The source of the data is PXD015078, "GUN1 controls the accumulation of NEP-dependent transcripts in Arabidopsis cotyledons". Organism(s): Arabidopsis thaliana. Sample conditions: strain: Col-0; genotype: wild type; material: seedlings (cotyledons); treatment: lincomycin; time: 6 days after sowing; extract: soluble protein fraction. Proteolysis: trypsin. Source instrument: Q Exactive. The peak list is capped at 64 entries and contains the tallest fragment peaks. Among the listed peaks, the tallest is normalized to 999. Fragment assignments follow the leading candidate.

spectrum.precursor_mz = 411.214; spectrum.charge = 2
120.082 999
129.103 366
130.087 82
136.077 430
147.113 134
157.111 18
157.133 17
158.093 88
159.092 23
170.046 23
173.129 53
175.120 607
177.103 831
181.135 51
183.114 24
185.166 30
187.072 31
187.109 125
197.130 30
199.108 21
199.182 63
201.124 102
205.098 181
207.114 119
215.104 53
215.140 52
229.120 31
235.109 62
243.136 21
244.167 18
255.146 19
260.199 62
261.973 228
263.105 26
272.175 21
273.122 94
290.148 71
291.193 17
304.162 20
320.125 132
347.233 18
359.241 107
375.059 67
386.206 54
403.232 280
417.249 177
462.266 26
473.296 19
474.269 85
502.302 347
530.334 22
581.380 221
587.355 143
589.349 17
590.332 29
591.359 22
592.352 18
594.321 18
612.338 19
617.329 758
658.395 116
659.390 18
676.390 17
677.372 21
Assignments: 175.120: y1, 290.148: y2, 403.232: y3, 502.302: y4, 617.329: y5, 205.098: b2, 320.125: b3, 157.111: y1-H2O, 158.093: y1-NH3, 273.122: y2-NH3, 386.206: y3-NH3, 177.103: a2, 187.109: DV-CO internal, 201.124: ID-CO internal, 215.104: DV internal, 229.120: ID internal, 235.109: FD-CO internal, 263.105: FD internal, 120.082: imm(F)
Top candidate: GFDVIDR
Match confidence: 99%
Calculated monoisotopic mass: 820.4079 Da
Intensity explained: 61%
Bonds covered: 5 of 6
Observed mass: 820.413 Da
Order not fixed by the main ion series: G1-F2